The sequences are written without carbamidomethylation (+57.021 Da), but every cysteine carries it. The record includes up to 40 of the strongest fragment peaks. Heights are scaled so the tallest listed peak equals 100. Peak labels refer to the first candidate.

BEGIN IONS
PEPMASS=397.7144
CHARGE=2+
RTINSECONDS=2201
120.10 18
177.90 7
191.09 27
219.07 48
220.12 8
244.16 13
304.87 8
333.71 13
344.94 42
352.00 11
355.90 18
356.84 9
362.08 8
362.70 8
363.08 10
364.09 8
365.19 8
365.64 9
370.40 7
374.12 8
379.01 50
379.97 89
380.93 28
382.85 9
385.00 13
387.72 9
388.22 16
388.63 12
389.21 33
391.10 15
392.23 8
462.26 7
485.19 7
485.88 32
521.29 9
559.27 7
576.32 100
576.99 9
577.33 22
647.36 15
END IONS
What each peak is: 576.32 y5 | 219.07 b2 | 191.09 a2 | 647.36 y6 | 391.10 y3 | 244.16 y2 | 388.63 prec-H2O 2+ | 374.12 y3-NH3 | 462.26 y4 | 559.27 y5-NH3
Peptide candidates:
* FANAFPK (very strong)
Modifications: none; Molecular formula: C39H55N9O9; Theoretical neutral mass: 793.4123 Da; Intensity explained: 32%; Bond coverage: 5 of 6; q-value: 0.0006; Neutral mass: 793.414 Da; Residues the ladder does not order: P6-K7

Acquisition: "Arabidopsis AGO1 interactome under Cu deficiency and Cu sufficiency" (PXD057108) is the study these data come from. Species sampled: Arabidopsis thaliana. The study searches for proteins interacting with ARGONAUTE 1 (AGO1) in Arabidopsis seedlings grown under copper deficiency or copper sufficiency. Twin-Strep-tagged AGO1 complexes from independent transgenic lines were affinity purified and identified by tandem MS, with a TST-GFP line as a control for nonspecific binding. Seedlings grown 12 days on Cu-sufficient or Cu-deficient plates; TST-AGO1 complexes purified on Strep-Tactin XT; short SDS-PAGE, in-gel trypsin digestion, C18 desalting; nanoLC C18 60 min gradient, Orbitrap Fusion positive DDA Top50 with CID ion-trap MS/MS. The sample: strain: Col-0; material: seedlings; time: 12 days growth; extract: Strep-Tactin affinity purification of TST-AGO1 complexes. For digestion, trypsin was used. Precursors were fragmented using CID; instrument: Orbitrap Fusion. Low-resolution MS/MS; allow 0.5 m/z on fragment masses.